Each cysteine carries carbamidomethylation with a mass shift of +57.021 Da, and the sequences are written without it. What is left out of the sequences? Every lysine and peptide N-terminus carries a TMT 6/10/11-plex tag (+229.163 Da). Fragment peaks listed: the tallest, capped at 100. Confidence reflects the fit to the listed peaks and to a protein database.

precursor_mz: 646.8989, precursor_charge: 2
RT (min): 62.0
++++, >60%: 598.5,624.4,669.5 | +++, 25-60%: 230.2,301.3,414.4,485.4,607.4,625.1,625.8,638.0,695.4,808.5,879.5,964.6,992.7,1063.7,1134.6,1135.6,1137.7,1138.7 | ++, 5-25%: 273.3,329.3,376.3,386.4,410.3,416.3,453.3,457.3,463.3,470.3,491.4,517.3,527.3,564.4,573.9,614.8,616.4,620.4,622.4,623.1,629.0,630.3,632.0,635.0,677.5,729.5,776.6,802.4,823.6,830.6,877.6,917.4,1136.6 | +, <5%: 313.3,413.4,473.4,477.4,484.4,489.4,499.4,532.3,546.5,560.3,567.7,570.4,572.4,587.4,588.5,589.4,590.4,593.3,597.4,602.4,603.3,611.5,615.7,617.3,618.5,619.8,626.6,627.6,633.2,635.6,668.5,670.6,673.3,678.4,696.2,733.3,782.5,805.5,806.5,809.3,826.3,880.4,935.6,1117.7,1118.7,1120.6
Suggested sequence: ALALAPGPPTR, probability 0.99
Calculated monoisotopic mass: 1291.7815 Da
Share of listed intensity explained: 53%
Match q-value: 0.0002
Protein's organism: Homo sapiens
Observed mass: 1291.783 Da
Order not fixed by the main ion series: P8-T10
Assigned peaks: 669.5 is b5, 624.4 is y6, 598.5 is b4, 485.4 is b3, 992.7 is y10, 879.5 is y9, 808.5 is y8, 301.3 is b1, 414.4 is b2, 695.4 is y7, 638.0 is p-H2O^2+, 607.4 is y6-NH3, 823.6 is b7, 677.5 is y7-H2O, 453.3 is y4-NH3, 273.3 is a1, 386.4 is a2, 470.3 is y4, 457.3 is a3, 527.3 is y5, 570.4 is a4, 1118.7 is b10, 880.4 is y9 isotope, 696.2 is y7 isotope, 809.3 is y8 isotope, 805.5 is b7-H2O, 670.6 is b5 isotope

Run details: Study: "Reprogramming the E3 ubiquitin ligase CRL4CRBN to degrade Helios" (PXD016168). The analysed material came from Homo sapiens. Sample conditions: run type: fraction series; strain: Jurkat; material: cells; health: T-cell acute lymphoblastic leukemia cell line; time: 4 hours; tmt channels: vehicle (DMSO) x3, ALV1 1 µM, ALV2 1 µM; fraction: 3. Proteins were subjected to digestion with trypsin. Peptides were fragmented with CID and the spectra were recorded on Orbitrap Fusion Lumos. Fragments were measured at unit resolution, so match them within 0.5 m/z.